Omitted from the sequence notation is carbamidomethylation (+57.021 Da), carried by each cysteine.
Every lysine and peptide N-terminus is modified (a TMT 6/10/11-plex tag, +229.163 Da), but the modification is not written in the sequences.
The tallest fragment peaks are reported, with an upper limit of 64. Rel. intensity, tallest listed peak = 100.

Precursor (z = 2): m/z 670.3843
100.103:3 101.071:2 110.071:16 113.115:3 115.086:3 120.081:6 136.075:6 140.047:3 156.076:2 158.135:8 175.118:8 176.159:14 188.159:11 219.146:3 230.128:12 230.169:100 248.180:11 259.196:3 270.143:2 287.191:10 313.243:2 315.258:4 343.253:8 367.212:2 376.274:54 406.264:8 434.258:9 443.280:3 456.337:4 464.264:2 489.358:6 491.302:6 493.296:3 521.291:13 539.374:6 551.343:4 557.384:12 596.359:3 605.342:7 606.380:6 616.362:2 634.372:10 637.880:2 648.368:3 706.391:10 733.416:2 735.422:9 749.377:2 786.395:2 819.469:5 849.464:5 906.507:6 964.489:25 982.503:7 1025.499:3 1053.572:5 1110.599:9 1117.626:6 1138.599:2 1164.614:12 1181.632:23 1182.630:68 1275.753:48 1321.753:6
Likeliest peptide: GFSLTNDK
Estimated probability: 99%
Other contenders: none in contention
Modified residues: only the fixed ones | Mass error: -0.6 ppm | Matched intensity: 46% | Backbone bonds with an ion: 7 of 7 | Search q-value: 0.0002 | Protein match: Anaphylatoxin-like domain-containing protein (NEMVEDRAFT_v1g202815, A7RVN3) | Location: 184-191
Assigned peaks:
imm(F): 120.081
intact tag: 230.169
a1: 259.196
b1: 287.191
y1: 376.274
a2: 406.264
b2: 434.258
y2: 491.302
a3: 493.296
b3: 521.291
y3: 605.342
a4: 606.380
b4-H2O: 616.362
b4: 634.372
y4: 706.391
b5: 735.422
y5: 819.469
b6: 849.464
y6: 906.507
b7: 964.489
y7: 1053.572

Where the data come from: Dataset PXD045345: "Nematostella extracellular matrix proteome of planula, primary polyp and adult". The sample is from Nematostella vectensis. The peptides result from digestion with trypsin. The instrument in this experiment was Q Exactive.